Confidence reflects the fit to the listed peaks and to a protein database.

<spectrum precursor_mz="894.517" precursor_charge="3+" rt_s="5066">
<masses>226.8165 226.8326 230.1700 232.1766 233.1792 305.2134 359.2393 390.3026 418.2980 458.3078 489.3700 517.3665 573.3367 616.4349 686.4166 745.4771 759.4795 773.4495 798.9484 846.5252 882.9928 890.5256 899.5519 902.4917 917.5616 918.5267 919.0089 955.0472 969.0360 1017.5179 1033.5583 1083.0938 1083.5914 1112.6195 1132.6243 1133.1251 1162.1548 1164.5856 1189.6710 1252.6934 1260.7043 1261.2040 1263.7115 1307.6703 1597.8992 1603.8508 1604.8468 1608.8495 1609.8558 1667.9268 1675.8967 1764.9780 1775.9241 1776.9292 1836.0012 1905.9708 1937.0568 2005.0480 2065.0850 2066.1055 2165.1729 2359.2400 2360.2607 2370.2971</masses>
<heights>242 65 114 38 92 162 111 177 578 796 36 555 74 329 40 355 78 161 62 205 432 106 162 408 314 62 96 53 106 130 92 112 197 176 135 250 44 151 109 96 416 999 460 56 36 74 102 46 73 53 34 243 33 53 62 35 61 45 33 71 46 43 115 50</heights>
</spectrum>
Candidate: (+304.21)-LVVETAPAK(+304.21)FDESIDVALR
Probability correct: 0.99
Mods: a TMTpro tag on the N-terminus and a TMTpro tag on K9; Calculated monoisotopic mass: 2680.5297 Da; Explained intensity: 66%; Cleavages seen: 16 of 18; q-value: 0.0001; Protein: Large ribosomal subunit protein uL1 (rplA, Q6MJ04); Protein positions: 27-45; Species: Bdellovibrio bacteriovorus; Order not fixed by the main ion series: A17-R19
Peak assignments: 305.21 tag ion, 359.24 y3, 390.30 a1, 418.30 b1, 458.31 y4, 489.37 a2, 517.37 b2, 573.34 y5, 616.43 b3, 686.42 y6, 745.48 b4, 759.48 b9²⁺, 773.45 y7, 798.95 y11²⁺, 846.53 b5, 882.99 y13²⁺, 890.53 b11²⁺, 899.55 b6-H2O, 902.49 y8, 917.56 b6, 955.05 b12²⁺, 969.04 y15²⁺, 1017.52 y9, 1033.56 y16²⁺, 1083.09 y17²⁺, 1083.59 y17²⁺+i, 1112.62 b15²⁺, 1132.62 y18²⁺, 1133.13 y18²⁺+i, 1162.15 b16²⁺, 1164.59 y10, 1667.93 y12, 1764.98 y13, 1836.00 y14, 1937.06 y15, 2066.11 y16, 2165.17 y17

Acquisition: The sample derives from Bdellovibrio bacteriovorus HD100. The sample: strain: HD100 and K-12 MG1655; material: cell pellet; genotype: wild type; medium: Ca/HEPES buffer. Digestion protease: trypsin. MS used: Orbitrap Fusion Lumos.